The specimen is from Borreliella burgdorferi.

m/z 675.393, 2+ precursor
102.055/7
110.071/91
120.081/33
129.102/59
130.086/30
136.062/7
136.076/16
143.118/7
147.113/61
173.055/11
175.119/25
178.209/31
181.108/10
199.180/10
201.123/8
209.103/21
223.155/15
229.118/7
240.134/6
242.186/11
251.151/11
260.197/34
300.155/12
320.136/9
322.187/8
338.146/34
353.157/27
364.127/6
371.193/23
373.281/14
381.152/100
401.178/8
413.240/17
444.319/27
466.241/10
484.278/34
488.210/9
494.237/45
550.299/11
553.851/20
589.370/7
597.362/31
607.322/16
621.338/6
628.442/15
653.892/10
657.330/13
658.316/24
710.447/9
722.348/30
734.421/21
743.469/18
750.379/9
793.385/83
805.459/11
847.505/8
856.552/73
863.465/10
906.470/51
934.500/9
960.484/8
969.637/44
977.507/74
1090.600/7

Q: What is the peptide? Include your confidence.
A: KIN(+0.98)IS(+79.97)LIGGLLK
Confidence: 99%
Could also be: n/a

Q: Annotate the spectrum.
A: 977.507: b9 | 147.113: y1 | 129.102: y1-H2O | 260.197: y2 | 130.086: y1-NH3 | 373.281: y3 | 242.186: b2 | 863.465: b7 | 750.379: b6 | 960.484: b9-NH3 | 1090.600: b10